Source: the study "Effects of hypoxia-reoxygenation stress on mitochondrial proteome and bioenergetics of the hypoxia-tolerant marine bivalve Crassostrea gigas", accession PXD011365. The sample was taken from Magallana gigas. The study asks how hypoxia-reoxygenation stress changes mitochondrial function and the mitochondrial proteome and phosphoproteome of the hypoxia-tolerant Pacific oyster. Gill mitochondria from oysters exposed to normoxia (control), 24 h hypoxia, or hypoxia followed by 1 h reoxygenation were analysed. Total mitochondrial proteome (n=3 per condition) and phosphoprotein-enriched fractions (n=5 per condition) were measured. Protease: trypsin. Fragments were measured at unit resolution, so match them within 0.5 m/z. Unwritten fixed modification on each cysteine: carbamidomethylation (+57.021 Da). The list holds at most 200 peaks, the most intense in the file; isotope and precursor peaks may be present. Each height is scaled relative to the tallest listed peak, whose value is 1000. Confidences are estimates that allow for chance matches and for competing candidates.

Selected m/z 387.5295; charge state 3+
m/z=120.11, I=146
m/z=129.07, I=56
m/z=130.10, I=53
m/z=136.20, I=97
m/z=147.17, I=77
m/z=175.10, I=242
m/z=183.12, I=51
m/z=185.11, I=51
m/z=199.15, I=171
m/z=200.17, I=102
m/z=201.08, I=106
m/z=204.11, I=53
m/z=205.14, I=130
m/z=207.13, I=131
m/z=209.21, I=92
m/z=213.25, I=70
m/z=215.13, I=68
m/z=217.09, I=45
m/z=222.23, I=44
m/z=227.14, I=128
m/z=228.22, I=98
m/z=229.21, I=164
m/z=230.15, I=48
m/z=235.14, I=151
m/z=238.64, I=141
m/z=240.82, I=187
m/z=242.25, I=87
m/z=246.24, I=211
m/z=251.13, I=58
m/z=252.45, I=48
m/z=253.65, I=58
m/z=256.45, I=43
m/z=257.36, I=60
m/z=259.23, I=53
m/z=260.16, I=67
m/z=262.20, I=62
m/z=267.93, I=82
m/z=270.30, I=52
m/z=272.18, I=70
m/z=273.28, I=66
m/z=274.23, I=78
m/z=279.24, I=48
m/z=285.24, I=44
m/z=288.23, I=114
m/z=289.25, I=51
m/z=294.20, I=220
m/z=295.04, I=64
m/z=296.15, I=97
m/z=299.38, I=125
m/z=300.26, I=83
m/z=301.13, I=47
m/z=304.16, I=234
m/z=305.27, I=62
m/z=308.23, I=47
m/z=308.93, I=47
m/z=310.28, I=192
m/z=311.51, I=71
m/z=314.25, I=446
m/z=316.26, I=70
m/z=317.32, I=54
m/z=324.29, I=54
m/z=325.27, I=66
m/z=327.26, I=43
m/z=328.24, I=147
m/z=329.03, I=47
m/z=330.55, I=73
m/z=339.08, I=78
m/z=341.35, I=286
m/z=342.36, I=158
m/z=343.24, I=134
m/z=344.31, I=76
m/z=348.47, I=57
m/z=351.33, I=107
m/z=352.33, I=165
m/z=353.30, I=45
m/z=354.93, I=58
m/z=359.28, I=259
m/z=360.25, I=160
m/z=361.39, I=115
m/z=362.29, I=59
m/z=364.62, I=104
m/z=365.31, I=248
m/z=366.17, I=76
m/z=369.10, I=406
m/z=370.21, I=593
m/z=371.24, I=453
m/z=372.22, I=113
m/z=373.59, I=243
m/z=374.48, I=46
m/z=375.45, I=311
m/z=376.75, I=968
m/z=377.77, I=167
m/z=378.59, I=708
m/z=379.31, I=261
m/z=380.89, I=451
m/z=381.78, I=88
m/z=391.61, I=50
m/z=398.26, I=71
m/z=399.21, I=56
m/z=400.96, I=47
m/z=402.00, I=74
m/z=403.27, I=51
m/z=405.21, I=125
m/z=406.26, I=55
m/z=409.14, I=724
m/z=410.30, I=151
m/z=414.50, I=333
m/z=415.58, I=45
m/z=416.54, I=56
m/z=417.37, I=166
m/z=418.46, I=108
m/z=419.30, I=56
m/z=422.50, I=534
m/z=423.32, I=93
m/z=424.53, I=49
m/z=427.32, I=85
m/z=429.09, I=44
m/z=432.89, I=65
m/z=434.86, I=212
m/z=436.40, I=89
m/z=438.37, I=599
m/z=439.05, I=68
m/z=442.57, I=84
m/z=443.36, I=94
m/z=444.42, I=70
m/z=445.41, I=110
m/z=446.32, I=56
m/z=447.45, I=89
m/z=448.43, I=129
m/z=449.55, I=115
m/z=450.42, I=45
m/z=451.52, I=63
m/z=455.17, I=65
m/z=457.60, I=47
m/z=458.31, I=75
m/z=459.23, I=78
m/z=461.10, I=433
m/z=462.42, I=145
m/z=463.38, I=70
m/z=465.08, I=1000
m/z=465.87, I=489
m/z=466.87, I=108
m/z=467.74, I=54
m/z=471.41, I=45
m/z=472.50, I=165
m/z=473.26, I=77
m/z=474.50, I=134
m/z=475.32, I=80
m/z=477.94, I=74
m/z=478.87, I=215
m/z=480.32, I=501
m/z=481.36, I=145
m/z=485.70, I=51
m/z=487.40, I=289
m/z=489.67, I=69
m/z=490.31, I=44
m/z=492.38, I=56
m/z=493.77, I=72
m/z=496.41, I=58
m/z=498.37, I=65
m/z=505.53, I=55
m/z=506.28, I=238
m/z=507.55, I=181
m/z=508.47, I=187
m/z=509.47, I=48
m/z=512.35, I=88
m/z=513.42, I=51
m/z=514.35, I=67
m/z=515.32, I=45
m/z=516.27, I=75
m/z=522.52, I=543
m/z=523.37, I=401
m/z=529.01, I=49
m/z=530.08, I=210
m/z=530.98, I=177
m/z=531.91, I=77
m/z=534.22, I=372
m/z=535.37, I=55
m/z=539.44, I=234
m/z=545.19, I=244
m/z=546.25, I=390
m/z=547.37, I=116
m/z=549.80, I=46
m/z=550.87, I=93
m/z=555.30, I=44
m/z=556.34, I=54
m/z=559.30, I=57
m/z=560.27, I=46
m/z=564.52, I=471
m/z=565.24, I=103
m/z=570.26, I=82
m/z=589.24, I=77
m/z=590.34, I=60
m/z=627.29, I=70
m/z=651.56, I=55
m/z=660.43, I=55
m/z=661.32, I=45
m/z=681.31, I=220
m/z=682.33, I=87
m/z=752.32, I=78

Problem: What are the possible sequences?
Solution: VAEYAFAYAR (confident)

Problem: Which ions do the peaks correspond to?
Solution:
| m/z | ion |
|---|---|
| 120.11 | imm. F |
| 175.10 | y1 |
| 246.24 | y2 |
| 314.25 | y5(2+) |
| 376.75 | b7(2+) |
| 409.14 | y3 |
| 410.30 | y3 isotope |
| 480.32 | y4 |
| 481.36 | y4 isotope |
| 534.22 | b5 |
| 535.37 | b5 isotope |
| 627.29 | y5 |
| 681.31 | b6 |
| 682.33 | b6 isotope |
| 752.32 | b7 |